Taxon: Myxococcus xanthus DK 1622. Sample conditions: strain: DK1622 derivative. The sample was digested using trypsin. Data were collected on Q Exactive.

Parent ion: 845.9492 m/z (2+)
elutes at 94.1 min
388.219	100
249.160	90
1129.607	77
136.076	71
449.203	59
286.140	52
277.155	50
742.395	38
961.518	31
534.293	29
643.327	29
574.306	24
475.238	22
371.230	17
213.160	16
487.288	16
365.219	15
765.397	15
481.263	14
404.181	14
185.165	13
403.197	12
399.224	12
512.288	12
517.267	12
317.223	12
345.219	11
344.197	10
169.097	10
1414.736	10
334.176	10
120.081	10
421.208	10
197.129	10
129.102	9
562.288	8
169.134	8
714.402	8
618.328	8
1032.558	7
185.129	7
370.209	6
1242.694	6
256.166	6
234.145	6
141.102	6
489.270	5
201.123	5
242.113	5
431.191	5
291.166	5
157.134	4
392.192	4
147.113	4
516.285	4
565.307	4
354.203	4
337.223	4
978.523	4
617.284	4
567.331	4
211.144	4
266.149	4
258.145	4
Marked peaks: F immonium (120.081) | y1-H2O (129.102) | Y immonium (136.076) | internal-PA-CO (141.102) | y1 (147.113) | internal-PA (169.097) | internal-PV-CO (169.134) | internal-PV (197.129) | internal-LP (211.144) | y2 (234.145) | internal-PGS (242.113) | a2 (249.160) | internal-PAP (266.149) | b2 (277.155) | internal-LGD (286.140) | y3 (291.166) | b3 (334.176) | internal-PVF (344.197) | internal-PAPV (365.219) | y4-H2O (370.209) | y4 (388.219) | internal-LGDL (399.224) | a4 (421.208) | b4-H2O (431.191) | b4 (449.203) | internal-PVFM (475.238) | y9++ (481.263) | y5 (487.288) | internal-PAPVF (512.288) | a5 (534.293) | b5 (562.288) | y11++ (565.307) | internal-PVFMV (574.306) | y6 (618.328) | internal-PAPVFM (643.327) | y7 (765.397) | y9 (961.518) | y10 (1032.558) | y11 (1129.607) | y12 (1242.694) | y14 (1414.736)
Putative IDs:
* YLGDLPAPVFMVPGSK: 99%
Modified residues: none; Formula: C80H123N17O21S; Calculated mass: 1689.8800 Da; Precursor error: +2.3 ppm; Explained intensity: 81%; Backbone bonds with an ion: 13 of 15; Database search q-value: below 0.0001; Protein's organism: Myxococcus xanthus